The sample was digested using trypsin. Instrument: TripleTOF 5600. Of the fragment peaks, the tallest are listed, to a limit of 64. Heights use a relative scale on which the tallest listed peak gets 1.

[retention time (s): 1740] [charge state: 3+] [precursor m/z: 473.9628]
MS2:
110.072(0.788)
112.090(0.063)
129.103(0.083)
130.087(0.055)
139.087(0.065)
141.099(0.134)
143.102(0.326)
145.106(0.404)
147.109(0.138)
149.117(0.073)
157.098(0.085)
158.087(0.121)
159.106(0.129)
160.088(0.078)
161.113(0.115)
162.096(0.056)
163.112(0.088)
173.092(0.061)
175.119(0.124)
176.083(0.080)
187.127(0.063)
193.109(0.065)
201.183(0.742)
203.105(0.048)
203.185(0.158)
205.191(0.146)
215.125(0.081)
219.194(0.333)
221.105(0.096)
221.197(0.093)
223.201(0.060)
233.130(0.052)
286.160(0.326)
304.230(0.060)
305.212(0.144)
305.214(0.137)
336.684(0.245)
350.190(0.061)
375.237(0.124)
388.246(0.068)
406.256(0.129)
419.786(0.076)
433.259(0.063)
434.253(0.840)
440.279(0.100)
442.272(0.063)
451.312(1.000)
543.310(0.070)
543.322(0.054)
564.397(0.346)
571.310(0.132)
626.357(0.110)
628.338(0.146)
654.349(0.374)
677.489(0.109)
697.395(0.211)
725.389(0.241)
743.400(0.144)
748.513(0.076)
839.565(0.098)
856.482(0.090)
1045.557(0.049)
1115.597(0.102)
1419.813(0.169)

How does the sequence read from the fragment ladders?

Since the precursor at m/z 473.9628 has charge 3+, its neutral mass is 1418.867 Da.

From the C-terminus, the y series, with water plus one proton (19.018) as its origin:
y1 451.312: +432.294 = K(+304.21)
y2 564.397: +113.085 = L/I
y3 677.489: +113.092 = L/I
y4 748.513: +71.024 = A
From the final y ion to the whole peptide (MH+): 671.36 = an open gap

Reading from the N-terminal end, the b series starts at a proton (1.007):
b1 434.253: +433.246 = E with the terminal +304.21
b2 571.310: +137.057 = H
b4 743.400: +172.090 = perhaps A + T (order unknown)
b5 856.482: +113.082 = L/I
Gap between the last b ion and the whole peptide (MH+, less water): 545.38 = perhaps K(+304.21) + L/I (order unknown)

The complement of y 748.513 lies 101.06 from b 571.310: T

The matched peptide is (itraq8)-EHTALLK(itraq8), calculated mass 1418.871 Da. Caveat: nothing in these steps tells L from I.

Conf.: 99%
Fragment ions: imm H at 110.07 | internal TA at 173.09 | b2++ at 286.16 | tag ion at 305.21 | b3++ at 336.68 | a1+ at 406.26 | b1+ at 434.25 | y1+ at 451.31 | a2+ at 543.32 | y2+ at 564.40 | b2+ at 571.31 | b3-H2O+ at 654.35 | y3+ at 677.49 | b4-H2O+ at 725.39 | b4+ at 743.40 | y4+ at 748.51 | b5+ at 856.48